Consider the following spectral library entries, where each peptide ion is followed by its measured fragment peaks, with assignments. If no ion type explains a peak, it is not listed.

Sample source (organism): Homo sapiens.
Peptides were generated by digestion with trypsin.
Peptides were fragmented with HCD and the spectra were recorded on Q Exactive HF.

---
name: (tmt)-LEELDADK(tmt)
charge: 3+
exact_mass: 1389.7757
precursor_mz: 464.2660
mz_array: [159.076, 187.071, 201.123, 229.118, 230.170, 315.259, 343.254, 359.249, 376.275, 444.302, 454.286, 472.297, 491.302, 562.340, 573.345, 583.329, 601.339, 659.356, 677.366, 686.428, 696.413, 714.424, 829.450]
intensity_array: [20, 7, 2, 5, 64, 14, 28, 2, 88, 15, 4, 68, 55, 26, 40, 7, 100, 4, 13, 4, 2, 11, 26]
label: ["internal-DA-CO", "internal-DA", "internal-LD-CO", "internal-LD", "whole tag", "a1", "b1", "y1-NH3", "y1", "a2", "b2-H2O", "b2", "y2", "y3", "a3", "b3-H2O", "b3", "y4-H2O", "y4", "a4", "b4-H2O", "b4", "b5"]
Match confidence: 0.99

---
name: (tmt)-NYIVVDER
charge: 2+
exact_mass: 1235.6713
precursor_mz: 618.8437
mz_array: [112.087, 136.076, 158.092, 175.119, 217.082, 230.170, 245.077, 249.160, 277.154, 286.151, 287.135, 304.161, 316.218, 344.213, 402.162, 479.281, 507.276, 592.366, 691.433, 719.429, 730.410, 818.497, 893.472, 933.524]
intensity_array: [6, 8, 8, 46, 3, 74, 3, 2, 3, 7, 9, 100, 11, 32, 3, 16, 40, 8, 3, 19, 3, 5, 3, 11]
label: ["imm. R-NH3", "imm. Y", "y1-NH3", "y1", "internal-DE-CO", "whole tag", "internal-DE", "internal-YI-CO", "internal-YI", "y2-H2O", "y2-NH3", "y2", "a1", "b1", "y3-NH3", "a2", "b2", "a3", "a4", "b4", "y6", "b5", "y7", "b6"]
Match confidence: 0.99